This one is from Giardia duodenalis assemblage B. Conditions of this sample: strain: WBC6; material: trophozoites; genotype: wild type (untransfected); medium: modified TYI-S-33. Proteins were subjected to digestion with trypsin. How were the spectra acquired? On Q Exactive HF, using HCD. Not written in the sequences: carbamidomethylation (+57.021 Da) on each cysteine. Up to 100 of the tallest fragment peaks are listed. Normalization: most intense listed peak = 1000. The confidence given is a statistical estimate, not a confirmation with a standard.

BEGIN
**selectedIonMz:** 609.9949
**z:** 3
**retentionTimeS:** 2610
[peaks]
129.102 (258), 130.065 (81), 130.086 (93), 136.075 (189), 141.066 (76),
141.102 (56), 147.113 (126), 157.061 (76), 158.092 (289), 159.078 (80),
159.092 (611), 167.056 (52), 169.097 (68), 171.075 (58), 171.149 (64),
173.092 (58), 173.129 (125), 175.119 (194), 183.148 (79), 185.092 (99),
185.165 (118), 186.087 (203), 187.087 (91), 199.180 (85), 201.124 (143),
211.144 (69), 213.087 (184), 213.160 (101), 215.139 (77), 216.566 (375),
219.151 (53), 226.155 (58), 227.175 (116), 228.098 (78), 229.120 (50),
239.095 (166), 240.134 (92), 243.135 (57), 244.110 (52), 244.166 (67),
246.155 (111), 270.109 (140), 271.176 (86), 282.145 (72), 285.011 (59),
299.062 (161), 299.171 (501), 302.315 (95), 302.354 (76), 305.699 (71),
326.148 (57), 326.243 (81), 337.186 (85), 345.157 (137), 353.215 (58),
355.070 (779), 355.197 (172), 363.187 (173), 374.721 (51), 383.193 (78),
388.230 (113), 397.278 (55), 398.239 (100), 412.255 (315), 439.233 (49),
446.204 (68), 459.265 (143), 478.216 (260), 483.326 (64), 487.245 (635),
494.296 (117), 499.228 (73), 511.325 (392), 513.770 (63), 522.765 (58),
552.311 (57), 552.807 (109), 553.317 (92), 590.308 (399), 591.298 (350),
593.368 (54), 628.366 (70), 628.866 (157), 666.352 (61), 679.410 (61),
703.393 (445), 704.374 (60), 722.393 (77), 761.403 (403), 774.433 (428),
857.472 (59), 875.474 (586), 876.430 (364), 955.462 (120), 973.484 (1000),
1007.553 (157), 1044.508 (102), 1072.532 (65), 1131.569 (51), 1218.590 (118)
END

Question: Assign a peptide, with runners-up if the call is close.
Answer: NALLVVSSAPDGIIDSEK, secure

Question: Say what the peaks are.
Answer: 147.11 (y1), 363.19 (y3), 478.22 (y4), 591.30 (y5), 704.37 (y6), 761.40 (y7), 876.43 (y8), 973.48 (y9), 487.25 (y9 2+), 522.77 (y10 2+), 1218.59 (y12), 857.47 (y17 2+), 186.09 (b2), 299.17 (b3), 412.26 (b4), 511.33 (b5), 129.10 (y1-H2O), 130.09 (y1-NH3), 173.09 (y3-H2O 2+), 955.46 (y9-H2O), 282.15 (b3-NH3), 494.30 (b5-NH3), 593.37 (b6-NH3), 679.41 (b7-H2O), 158.09 (a2), 271.18 (a3), 483.33 (a5), 270.11 (PDG internal), 326.24 (LLV internal), 383.19 (PDGI internal), 397.28 (ALLV internal)

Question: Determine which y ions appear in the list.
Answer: y1, y3, y4, y5, y6, y7, y8, y9, y10, y12 and y17.

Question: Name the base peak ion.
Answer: The ion y9 gives the peak at m/z 973.484; it corresponds to the last 9 residues (PDGIIDSEK), charge 1+.

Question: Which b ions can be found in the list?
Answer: b2, b3, b4 and b5.

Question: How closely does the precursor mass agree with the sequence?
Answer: Error +0.2 ppm vs. calculated m/z 609.9948.